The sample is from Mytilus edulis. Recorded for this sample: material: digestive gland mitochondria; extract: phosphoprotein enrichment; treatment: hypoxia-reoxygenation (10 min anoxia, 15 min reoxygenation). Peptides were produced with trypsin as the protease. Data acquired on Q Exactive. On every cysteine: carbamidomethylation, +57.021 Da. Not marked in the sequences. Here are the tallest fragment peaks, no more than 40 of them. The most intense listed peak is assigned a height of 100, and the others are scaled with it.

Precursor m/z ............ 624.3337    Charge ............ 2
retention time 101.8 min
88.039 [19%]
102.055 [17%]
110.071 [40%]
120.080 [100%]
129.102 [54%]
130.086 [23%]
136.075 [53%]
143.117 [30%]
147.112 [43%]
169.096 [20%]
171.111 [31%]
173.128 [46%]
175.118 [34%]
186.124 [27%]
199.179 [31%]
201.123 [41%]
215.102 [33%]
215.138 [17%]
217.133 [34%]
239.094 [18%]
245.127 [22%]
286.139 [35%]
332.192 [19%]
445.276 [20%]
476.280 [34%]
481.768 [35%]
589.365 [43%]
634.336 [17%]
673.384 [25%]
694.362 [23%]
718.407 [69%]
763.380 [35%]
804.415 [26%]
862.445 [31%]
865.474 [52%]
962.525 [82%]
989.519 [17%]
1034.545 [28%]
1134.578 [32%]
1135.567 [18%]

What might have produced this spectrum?
IGDPFEISTLR 99%

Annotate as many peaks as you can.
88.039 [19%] imm D
102.055 [17%] imm E
110.071 [40%] ?
120.080 [100%] imm F
129.102 [54%] ?
130.086 [23%] ?
136.075 [53%] ?
143.117 [30%] a2
147.112 [43%] ?
169.096 [20%] ?
171.111 [31%] b2
173.128 [46%] internal IS-CO
175.118 [34%] y1
186.124 [27%] ?
199.179 [31%] ?
201.123 [41%] internal IS
215.102 [33%] ?
215.138 [17%] internal TL
217.133 [34%] internal PF-CO
239.094 [18%] ?
245.127 [22%] internal PF
286.139 [35%] b3
332.192 [19%] ?
445.276 [20%] ?
476.280 [34%] y4
481.768 [35%] y8^2+
589.365 [43%] y5
634.336 [17%] ?
673.384 [25%] ?
694.362 [23%] ?
718.407 [69%] y6
763.380 [35%] ?
804.415 [26%] ?
862.445 [31%] ?
865.474 [52%] y7
962.525 [82%] y8
989.519 [17%] ?
1034.545 [28%] ?
1134.578 [32%] y10
1135.567 [18%] ?

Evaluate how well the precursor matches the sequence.
By calculation the m/z is 624.3352, which means an error of -2.3 ppm.

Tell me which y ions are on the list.
y1, y4, y5, y6, y7, y8 and y10.

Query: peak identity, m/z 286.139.
Ion: b3. m/z: 286.139. Corresponds to the first 3 residues (IGD), charge 1+.